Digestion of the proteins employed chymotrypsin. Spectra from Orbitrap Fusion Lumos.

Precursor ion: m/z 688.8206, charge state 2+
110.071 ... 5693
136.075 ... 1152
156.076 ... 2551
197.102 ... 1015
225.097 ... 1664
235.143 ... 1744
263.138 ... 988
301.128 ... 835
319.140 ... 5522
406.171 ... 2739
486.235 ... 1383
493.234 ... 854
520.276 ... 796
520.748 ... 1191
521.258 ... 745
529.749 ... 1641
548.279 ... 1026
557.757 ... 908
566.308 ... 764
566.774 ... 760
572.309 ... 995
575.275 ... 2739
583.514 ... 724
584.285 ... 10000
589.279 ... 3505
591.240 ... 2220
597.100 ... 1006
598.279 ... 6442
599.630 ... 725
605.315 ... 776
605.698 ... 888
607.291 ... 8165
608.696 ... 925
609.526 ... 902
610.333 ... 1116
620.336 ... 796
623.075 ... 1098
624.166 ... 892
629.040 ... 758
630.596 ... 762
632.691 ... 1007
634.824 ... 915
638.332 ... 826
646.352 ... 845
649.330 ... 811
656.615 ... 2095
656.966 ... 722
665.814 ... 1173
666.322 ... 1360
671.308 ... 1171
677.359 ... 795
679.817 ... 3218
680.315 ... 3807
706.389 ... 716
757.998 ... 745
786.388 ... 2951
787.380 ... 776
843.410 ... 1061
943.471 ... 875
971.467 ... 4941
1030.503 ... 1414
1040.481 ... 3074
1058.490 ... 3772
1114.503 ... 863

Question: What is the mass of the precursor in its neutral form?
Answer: 1375.627 Da; that is (m/z − 1.00728) times 2.

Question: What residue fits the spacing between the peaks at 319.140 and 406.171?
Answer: The gap amounts to 87.031; the matching residue is serine (S) at residue mass 87.032.

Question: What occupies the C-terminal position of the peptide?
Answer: Tyrosine, symbol Y.

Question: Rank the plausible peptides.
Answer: VYERTHGQSHY - 99%

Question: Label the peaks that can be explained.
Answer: 110.071 = immonium H, 136.075 = immonium Y, 197.102 = int. SH-CO, 225.097 = int. SH, 235.143 = a2, 263.138 = b2, 301.128 = y2-H2O, 319.140 = y2, 406.171 = y3, 486.235 = b8^2+, 493.234 = y8^2+, 520.748 = b9-H2O^2+, 529.749 = b9^2+, 548.279 = b4, 557.757 = y9^2+, 589.279 = b10-H2O^2+, 598.279 = b10^2+, 649.330 = b5, 679.817 = precursor-H2O^2+, 680.315 = precursor-NH3^2+, 786.388 = b6, 843.410 = b7, 943.471 = a8, 971.467 = b8, 1030.503 = a9, 1040.481 = b9-H2O, 1058.490 = b9, 1114.503 = y9

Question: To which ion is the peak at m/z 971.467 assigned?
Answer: The annotation at m/z 971.467 is b8, which stands for the first 8 residues (VYERTHGQ), charge 1+.

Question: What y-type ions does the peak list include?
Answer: y2, y3, y8 and y9.

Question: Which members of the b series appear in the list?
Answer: b2, b4, b5, b6, b7, b8, b9 and b10.